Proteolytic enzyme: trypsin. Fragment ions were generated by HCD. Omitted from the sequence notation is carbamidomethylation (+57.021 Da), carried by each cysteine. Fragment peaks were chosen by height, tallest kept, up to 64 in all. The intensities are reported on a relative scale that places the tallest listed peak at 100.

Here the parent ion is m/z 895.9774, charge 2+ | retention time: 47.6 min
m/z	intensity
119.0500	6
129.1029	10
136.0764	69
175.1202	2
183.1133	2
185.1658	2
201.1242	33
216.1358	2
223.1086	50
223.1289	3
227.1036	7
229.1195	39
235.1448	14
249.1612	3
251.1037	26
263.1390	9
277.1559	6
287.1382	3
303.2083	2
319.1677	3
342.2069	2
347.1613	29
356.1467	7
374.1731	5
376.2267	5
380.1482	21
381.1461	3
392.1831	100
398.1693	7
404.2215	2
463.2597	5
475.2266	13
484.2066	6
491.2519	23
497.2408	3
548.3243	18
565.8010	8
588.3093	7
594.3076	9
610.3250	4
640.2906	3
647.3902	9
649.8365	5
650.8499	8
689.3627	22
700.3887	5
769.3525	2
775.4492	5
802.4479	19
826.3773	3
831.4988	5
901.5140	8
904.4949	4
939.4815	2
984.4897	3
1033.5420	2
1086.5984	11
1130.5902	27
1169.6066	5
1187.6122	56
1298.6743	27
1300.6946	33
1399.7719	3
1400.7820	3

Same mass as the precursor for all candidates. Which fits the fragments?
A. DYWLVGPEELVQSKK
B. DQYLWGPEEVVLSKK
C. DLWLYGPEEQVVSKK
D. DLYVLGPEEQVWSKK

(D)

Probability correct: 99%
Peak labels: 548.3243 y(4), 647.3902 y(5), 775.4492 y(6), 904.4949 y(7), 1033.5420 y(8), 1130.5902 y(9), 565.8010 y(9)²⁺, 1187.6122 y(10), 594.3076 y(10)²⁺, 1300.6946 y(11), 650.8499 y(11)²⁺, 1399.7719 y(12), 700.3887 y(12)²⁺, 229.1195 b(2), 392.1831 b(3), 491.2519 b(4), 129.1029 y(1)-H2O, 1169.6066 y(10)-H2O, 374.1731 b(3)-H2O, 201.1242 a(2), 463.2597 a(4), 216.1358 internal SK, 227.1036 internal PE, 235.1448 internal YV-CO, 249.1612 internal LY-CO, 263.1390 internal YV, 277.1559 internal LY, 356.1467 internal PEE, 376.2267 internal LYV, 484.2066 internal PEEQ, 769.3525 internal PEEQVW, 136.0764 imm(Y), 1400.7820 y(12) M+1